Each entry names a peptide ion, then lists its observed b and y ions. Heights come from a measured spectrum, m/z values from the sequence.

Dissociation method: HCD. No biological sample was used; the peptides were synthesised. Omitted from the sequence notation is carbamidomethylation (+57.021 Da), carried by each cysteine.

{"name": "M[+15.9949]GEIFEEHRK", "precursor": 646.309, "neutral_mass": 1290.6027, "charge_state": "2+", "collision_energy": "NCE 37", "mzs": [147.113, 205.064, 303.214, 334.107, 423.217, 440.273, 479.759, 569.315, 572.791, 698.358, 845.426, 958.510, 1087.553, 1144.575], "intensities": [13, 75, 12, 78, 15, 35, 11, 27, 6, 40, 100, 48, 6, 17], "ann": ["y1", "b2", "y2", "b3", "y6++", "y3", "y7++", "y4", "y9++", "y5", "y6", "y7", "y8", "y9"]}

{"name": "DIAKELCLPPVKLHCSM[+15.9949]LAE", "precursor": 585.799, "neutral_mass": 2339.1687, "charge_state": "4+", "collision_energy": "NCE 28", "mzs": [148.060, 219.098, 229.118, 300.155, 415.707, 472.250, 520.776, 557.293, 595.302, 602.297, 621.327, 650.823, 670.339, 699.349, 704.693, 708.033, 755.891, 830.408, 943.492], "intensities": [100, 24, 31, 47, 11, 7, 7, 9, 4, 9, 11, 9, 96, 93, 27, 53, 13, 40, 31], "ann": ["y1", "y2", "b2", "b3", "b7++", "b8++", "b9++", "b5", "y15+++", "y10++", "b16+++", "y11++", "b17+++", "y12++", "y18+++", "b18+++", "y13++", "b7", "b8"]}

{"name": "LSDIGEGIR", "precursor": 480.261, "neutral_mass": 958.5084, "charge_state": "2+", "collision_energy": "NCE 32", "mzs": [175.119, 201.123, 288.203, 316.150, 345.224, 474.267, 531.289, 644.373, 759.400, 846.432], "intensities": [12, 37, 1, 35, 23, 8, 100, 60, 90, 89], "ann": ["y1", "b2", "y2", "b3", "y3", "y4", "y5", "y6", "y7", "y8"]}